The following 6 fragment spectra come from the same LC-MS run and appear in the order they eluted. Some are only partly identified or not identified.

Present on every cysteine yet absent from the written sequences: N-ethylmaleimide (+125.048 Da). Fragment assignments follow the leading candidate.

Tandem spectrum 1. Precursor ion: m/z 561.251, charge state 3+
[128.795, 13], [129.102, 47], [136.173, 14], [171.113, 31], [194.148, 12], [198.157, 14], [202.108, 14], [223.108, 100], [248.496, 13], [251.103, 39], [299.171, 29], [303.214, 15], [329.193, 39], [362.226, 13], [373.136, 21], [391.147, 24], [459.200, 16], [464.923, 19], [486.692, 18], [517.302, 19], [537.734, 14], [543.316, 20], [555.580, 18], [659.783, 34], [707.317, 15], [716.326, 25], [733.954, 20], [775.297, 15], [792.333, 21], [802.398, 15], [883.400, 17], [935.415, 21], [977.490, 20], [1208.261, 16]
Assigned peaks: 883.400: y8, 659.783: y13^2, 716.326: y14^2, 251.103: b2, 129.102: y1-H2O, 707.317: y14-H2O^2, 223.108: a2, 555.580: parent-NH3^3
Rank 1: SYLSSSSSSSSSNHHK [about even, 60%]

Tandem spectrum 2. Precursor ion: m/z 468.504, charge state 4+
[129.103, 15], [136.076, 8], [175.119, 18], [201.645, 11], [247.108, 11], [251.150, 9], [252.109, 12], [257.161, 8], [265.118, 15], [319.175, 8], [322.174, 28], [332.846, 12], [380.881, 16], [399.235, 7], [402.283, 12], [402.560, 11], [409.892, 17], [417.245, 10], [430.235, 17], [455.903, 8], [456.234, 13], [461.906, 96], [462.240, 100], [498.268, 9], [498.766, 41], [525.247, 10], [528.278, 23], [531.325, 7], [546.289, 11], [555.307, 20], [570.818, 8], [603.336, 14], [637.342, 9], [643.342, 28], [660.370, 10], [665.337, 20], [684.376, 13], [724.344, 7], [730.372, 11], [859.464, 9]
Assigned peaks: 175.119: y1, 417.245: y3, 546.289: y4, 643.342: y5, 322.174: y5^2, 730.372: y6, 498.268: y8^2, 603.336: y10^2, 402.560: y10^3, 399.235: b3, 528.278: b4, 665.337: b5, 570.818: b9^2, 380.881: b9^3, 409.892: b10^3, 637.342: a5, 498.766: y8^2 M+1
Rank 1: RLEEHPLHKSPELER via the M+1 peak [highly likely, 90%]
Monoisotopic mass: 1868.9857 Da | Share of listed intensity explained: 40% | Bond coverage: 9 of 14
Probably co-isolated: EYLHAQEEVKR, charge 3, m/z 467.91; its peaks: 402.283: y3, 531.325: y4, 660.370: y5, 859.464: y7

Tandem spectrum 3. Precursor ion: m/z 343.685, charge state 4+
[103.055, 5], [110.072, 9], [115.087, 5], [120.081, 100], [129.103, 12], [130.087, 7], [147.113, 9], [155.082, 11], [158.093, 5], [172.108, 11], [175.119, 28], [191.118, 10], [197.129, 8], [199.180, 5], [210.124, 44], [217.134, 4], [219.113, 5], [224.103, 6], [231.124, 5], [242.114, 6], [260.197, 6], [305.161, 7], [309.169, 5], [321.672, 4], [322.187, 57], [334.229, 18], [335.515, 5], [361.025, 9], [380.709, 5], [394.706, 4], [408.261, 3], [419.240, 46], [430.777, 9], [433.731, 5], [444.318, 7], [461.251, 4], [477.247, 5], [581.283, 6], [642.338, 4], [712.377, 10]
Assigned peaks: 175.119: y1, 322.187: y2, 419.240: y3, 210.124: y3^2, 219.113: b2, 712.377: b6, 433.731: b8^2, 477.247: b9^2, 158.093: y1-NH3, 305.161: y2-NH3, 642.338: y6-H2O, 321.672: y6-H2O^2, 581.283: b5-H2O, 191.118: a2, 155.082: internal-PG, 224.103: internal-PGS-H2O, 242.114: internal-PGS, 110.072: H immonium, 120.081: F immonium
Rank 1: FADKHIPGSPFR [almost certain, 99%]
Monoisotopic mass: 1370.7095 Da | Share of listed intensity explained: 72% | Bond coverage: 6 of 11 | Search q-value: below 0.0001

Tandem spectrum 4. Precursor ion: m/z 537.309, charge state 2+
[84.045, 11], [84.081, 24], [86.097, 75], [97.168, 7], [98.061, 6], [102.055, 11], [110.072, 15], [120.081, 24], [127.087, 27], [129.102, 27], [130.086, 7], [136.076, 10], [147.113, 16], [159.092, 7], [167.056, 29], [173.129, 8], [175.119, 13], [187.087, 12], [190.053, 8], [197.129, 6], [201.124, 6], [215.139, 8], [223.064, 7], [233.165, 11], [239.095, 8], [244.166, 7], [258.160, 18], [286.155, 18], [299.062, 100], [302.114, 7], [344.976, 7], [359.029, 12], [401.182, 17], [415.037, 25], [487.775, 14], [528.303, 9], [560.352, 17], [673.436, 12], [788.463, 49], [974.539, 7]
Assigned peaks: 147.113: y1, 560.352: y5, 673.436: y6, 788.463: y7, 974.539: y8, 487.775: y8^2, 286.155: b2, 401.182: b3, 129.102: y1-H2O, 130.086: y1-NH3, 258.160: a2, 528.303: parent-H2O^2, 84.081: K-NH3 immonium, 86.097: L/I immonium, 159.092: W immonium
Rank 1: VWDISGLRK [almost certain, 99%]
Monoisotopic mass: 1072.6029 Da | Share of listed intensity explained: 45% | Bond coverage: 5 of 8 | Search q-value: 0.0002

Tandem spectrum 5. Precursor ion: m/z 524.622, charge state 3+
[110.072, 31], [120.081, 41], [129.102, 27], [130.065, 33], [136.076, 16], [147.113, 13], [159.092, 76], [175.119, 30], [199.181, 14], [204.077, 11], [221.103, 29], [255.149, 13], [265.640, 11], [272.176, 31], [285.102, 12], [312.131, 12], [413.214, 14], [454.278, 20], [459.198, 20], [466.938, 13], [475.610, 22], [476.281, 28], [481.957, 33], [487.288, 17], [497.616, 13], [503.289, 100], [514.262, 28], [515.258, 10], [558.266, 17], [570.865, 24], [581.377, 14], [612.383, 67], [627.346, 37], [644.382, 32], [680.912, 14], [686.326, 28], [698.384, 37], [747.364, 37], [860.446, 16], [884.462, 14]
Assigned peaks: 175.119: y1, 570.865: y10^2, 644.382: y11^2, 475.610: y12^3, 285.102: b2, 612.383: y11-CH4SO^2, 221.103: b2-CH4SO, 503.289: parent-CH4SO^3, 110.072: H immonium
Rank 1: M[Oxidation]HM[Oxidation]LLNALIATRR [about even, 50%]
Probably co-isolated: SSHFVQWALTHEK, charge 3, m/z 523.93; its peaks: 147.113: y1, 312.131: b3, 413.214: y3, 459.198: b4, 514.262: y4, 558.266: b5, 627.346: y5, 686.326: b6, 698.384: y6, 884.462: y7

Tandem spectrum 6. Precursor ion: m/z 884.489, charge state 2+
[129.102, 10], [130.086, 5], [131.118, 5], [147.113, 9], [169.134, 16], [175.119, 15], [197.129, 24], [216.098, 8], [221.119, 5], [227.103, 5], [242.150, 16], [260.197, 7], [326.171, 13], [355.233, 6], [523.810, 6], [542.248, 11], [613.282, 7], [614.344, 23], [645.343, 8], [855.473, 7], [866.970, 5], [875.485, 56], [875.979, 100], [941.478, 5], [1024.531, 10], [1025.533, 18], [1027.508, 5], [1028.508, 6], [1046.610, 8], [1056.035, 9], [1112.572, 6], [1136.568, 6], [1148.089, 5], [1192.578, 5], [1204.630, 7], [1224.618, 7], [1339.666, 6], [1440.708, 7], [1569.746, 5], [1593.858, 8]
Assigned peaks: 175.119: y1, 645.343: y5, 614.344: y11^2, 242.150: b2, 1593.858: b15, 941.478: y8-NH3, 875.485: parent-H2O^2, 875.979: parent-NH3^2
Rank 1: QLVAEGLVLAEQRGER [highly likely, 90%]
Monoisotopic mass: 1766.9639 Da | Share of listed intensity explained: 47% | Bond coverage: 4 of 15 | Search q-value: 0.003

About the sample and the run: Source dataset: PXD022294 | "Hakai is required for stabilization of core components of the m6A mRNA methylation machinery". Taxonomy: Drosophila melanogaster. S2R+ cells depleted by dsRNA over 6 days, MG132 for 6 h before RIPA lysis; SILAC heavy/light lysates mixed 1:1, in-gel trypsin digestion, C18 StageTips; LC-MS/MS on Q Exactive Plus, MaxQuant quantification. The sample: strain: S2R+; material: cells; genotype: control knockdown (lacZ dsRNA). Digest: trypsin. Peptides were fragmented with HCD and the spectra were recorded on Q Exactive Plus.